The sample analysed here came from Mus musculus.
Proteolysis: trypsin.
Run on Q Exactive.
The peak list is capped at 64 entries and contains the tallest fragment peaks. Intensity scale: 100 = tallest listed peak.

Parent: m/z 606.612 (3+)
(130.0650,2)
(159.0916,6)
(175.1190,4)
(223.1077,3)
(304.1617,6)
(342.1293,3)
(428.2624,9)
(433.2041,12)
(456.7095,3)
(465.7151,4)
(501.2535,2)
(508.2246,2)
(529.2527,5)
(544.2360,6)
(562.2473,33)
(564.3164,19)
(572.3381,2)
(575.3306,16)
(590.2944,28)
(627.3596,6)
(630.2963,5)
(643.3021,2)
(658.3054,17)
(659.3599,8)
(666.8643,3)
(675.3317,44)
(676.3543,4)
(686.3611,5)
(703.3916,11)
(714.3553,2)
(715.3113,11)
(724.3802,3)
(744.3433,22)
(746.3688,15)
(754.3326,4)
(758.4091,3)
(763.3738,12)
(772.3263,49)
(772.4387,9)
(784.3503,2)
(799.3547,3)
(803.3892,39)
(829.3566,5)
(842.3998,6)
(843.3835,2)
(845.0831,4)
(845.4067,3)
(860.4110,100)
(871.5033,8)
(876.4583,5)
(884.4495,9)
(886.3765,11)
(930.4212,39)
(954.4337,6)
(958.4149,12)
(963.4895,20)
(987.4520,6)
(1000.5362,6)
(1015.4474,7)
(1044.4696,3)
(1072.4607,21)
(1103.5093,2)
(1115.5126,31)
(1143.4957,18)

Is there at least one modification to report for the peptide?
Negative.

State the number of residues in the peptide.
The peptide is 16 residues long.

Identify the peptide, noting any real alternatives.
GREWEGGWGGALEEER
ID confidence: firm

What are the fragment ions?
| m/z | ion |
|---|---|
| 159.0916 | W immonium |
| 175.1190 | y1 |
| 304.1617 | y2 |
| 433.2041 | y3 |
| 501.2535 | a4 |
| 508.2246 | b9^2+ |
| 529.2527 | b4 |
| 544.2360 | y4-H2O |
| 562.2473 | y4 |
| 675.3317 | y5 |
| 715.3113 | b6 |
| 746.3688 | y6 |
| 754.3326 | b7-H2O |
| 803.3892 | y7 |
| 842.3998 | y8-H2O |
| 843.3835 | y8-NH3 |
| 860.4110 | y8 |
| 930.4212 | a8 |
| 958.4149 | b8 |
| 1015.4474 | b9 |
| 1044.4696 | a10 |
| 1072.4607 | b10 |
| 1103.5093 | y10 |
| 1143.4957 | b11 |

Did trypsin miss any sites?
Yes; the enzyme missed 1, after R2.

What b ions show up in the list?
b4, b6, b8, b9, b10 and b11.

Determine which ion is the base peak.
Peak m/z 860.4110 -> y8: the last 8 residues (GGALEEER), charge 1+.